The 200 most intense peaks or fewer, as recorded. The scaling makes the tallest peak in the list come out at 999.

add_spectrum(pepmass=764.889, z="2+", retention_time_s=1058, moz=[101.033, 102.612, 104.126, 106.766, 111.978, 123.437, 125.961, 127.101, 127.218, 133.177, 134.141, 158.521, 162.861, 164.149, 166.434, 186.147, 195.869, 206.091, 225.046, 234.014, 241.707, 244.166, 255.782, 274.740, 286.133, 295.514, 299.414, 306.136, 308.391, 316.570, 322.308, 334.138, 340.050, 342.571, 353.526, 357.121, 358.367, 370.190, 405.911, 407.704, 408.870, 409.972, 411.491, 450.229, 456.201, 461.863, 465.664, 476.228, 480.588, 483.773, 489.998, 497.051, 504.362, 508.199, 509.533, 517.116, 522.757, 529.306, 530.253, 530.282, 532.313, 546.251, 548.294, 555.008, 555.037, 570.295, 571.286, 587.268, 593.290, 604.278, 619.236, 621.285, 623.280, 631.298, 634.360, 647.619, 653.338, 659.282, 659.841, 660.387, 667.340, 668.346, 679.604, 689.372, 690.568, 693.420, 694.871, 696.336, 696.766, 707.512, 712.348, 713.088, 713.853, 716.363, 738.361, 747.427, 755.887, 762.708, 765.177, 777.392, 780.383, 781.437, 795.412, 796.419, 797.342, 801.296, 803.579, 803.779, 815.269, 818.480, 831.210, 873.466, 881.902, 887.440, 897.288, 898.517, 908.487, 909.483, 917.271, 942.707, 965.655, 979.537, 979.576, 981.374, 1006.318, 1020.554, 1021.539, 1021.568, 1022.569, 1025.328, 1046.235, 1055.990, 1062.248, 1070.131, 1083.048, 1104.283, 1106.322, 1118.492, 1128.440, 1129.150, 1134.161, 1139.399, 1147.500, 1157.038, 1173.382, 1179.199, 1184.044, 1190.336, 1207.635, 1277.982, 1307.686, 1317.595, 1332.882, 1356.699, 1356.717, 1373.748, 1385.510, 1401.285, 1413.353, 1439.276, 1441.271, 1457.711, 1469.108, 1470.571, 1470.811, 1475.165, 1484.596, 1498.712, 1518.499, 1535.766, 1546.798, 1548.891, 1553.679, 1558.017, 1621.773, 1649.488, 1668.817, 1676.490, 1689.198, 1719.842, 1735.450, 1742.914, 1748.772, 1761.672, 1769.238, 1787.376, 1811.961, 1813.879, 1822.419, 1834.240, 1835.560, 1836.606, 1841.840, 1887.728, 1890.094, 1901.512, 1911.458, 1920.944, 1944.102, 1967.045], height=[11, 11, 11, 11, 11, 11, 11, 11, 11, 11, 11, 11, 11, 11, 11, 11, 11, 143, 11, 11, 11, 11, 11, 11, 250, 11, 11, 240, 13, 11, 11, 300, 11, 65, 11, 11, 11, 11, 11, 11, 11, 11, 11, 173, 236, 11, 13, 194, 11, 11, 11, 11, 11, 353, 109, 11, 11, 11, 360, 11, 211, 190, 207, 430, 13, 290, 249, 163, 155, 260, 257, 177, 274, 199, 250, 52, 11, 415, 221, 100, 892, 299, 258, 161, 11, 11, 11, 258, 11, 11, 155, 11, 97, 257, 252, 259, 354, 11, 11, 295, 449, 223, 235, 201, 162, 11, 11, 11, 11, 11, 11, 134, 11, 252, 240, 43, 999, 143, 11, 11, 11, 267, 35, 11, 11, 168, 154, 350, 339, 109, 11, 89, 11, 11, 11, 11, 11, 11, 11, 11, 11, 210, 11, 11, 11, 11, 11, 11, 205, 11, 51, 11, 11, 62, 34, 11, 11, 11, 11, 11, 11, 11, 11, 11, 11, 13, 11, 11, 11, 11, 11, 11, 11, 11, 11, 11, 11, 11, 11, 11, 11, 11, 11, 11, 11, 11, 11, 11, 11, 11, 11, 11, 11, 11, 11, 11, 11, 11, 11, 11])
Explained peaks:
- 570.30: y4+
- 667.34: y5+
- 795.41: y6+
- 908.49: y7+
- 1021.57: y8+
- 1207.64: y10+
- 508.20: b5+
- 621.29: b6+
- 777.39: y6-H2O+
- 716.36: b7-H2O+
- 593.29: a6+
- 755.89: precursor-H2O++
- 334.14: int. FGE
- 668.35: y5+ isotope
- 796.42: y6+ isotope
- 909.48: y7+ isotope
- 1022.57: y8+ isotope
Match: SSFGELIQPFFEK [very strong, 98%]
Modified residues: none; Molecular formula: C73H105N15O21; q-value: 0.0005; Protein's organism: Mus musculus; Precursor neutral mass: 1527.763 Da

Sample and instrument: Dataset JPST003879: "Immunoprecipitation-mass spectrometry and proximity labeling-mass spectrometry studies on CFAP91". Species sampled: Mus musculus. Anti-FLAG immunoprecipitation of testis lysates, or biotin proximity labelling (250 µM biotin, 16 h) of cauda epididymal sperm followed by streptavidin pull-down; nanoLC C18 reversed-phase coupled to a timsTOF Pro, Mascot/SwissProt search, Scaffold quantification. The sample: method: nanoLC-MS/MS, timsTOF Pro. Proteins were proteolysed with trypsin.